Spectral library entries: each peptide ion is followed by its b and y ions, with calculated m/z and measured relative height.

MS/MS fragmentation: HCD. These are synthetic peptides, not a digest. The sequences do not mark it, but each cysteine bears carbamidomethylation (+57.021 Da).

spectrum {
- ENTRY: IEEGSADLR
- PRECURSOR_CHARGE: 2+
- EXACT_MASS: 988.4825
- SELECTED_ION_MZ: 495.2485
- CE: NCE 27
175.119/30 = y1
243.134/490 = b2
281.153/10 = y5++
288.203/260 = y2
309.664/10 = y6++
372.177/50 = b3
403.230/60 = y3
438.707/10 = y8++
474.267/70 = y4
561.299/60 = y5
618.321/330 = y6
747.363/999 = y7
876.406/340 = y8
}

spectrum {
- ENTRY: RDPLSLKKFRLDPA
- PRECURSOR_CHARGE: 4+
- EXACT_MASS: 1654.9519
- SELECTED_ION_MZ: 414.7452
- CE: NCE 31
187.108/280 = y2
272.135/400 = b2
369.188/450 = b3
414.587/40 = b10+++
452.282/30 = b11+++
462.282/20 = y12+++
469.793/10 = b8++
482.272/90 = b4
487.793/60 = y8++
490.624/999 = b12+++
522.975/140 = b13+++
543.327/70 = b9++
544.335/30 = y9++
569.304/90 = b5
587.851/160 = y10++
644.393/20 = y11++
682.388/70 = b6
718.388/40 = y6
735.433/30 = b12++
810.483/20 = b7
846.483/50 = y7
974.578/20 = y8
}

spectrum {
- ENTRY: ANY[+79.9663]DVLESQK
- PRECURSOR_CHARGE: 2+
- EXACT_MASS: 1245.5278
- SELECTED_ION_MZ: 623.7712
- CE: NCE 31
147.113/200 = y1
186.087/509 = b2
275.171/130 = y2
362.203/819 = y3
429.117/390 = b3
491.246/699 = y4
544.144/420 = b4
588.253/270 = y9++
604.330/999 = y5
643.212/220 = b5
703.398/390 = y6
756.296/70 = b6
818.425/609 = y7
885.339/30 = b7
1061.455/749 = y8
1175.498/50 = y9
}

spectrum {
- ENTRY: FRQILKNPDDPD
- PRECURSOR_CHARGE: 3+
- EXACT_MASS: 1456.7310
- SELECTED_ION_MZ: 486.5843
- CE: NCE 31
134.045/30 = y1
231.098/999 = y2
304.177/40 = b2
346.124/60 = y3
393.753/50 = b6++
432.235/110 = b3
450.774/310 = b7++
499.301/40 = b8++
545.319/260 = b4
556.814/260 = b9++
558.204/30 = y5
614.328/979 = b10++
658.404/350 = b5
786.498/340 = b6
800.342/40 = y7
900.541/270 = b7
}

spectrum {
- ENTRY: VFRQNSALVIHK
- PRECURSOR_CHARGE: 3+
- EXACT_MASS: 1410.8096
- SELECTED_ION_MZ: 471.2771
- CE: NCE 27
147.113/120 = y1
247.144/60 = b2
248.666/70 = y4++
266.156/170 = b4++
284.172/400 = y2
305.208/190 = y5++
323.177/100 = b5++
340.726/50 = y6++
366.693/400 = b6++
384.242/50 = y7++
397.256/380 = y3
402.212/120 = b7++
403.245/30 = b3
458.754/80 = b8++
496.324/699 = y4
508.288/10 = b9++
531.304/60 = b4
583.344/420 = y10++
609.408/999 = y5
645.347/190 = b5
656.878/979 = y11++
680.445/340 = y6
732.379/190 = b6
767.477/90 = y7
803.416/460 = b7
916.500/170 = b8
1015.568/40 = b9
1128.652/50 = b10
}

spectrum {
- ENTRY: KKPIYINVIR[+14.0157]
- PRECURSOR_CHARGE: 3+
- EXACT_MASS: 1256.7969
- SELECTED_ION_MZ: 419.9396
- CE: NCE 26
129.102/60 = b2++
189.135/90 = y1
257.197/60 = b2
302.219/280 = y2
314.711/30 = y5++
315.702/40 = b5++
372.244/30 = b6++
401.287/280 = y3
429.266/20 = b7++
467.334/50 = b4
501.311/30 = y8++
515.330/999 = y4
565.358/30 = y9++
628.414/250 = y5
630.397/290 = b5
743.481/40 = b6
791.477/60 = y6
857.524/20 = b7
}

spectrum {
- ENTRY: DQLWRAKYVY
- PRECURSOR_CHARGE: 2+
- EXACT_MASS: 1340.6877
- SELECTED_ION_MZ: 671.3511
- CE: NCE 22
182.081/70 = y1
244.093/270 = b2
281.150/130 = y2
357.177/110 = b3
444.213/90 = y3
449.748/40 = b7++
531.280/300 = b8++
543.256/20 = b4
549.808/60 = y8++
572.308/80 = y4
580.814/999 = b9++
613.838/280 = y9++
643.345/40 = y5
699.357/30 = b5
770.394/60 = b6
799.446/30 = y6
898.489/190 = b7
985.525/60 = y7
1061.553/80 = b8
1098.609/40 = y8
}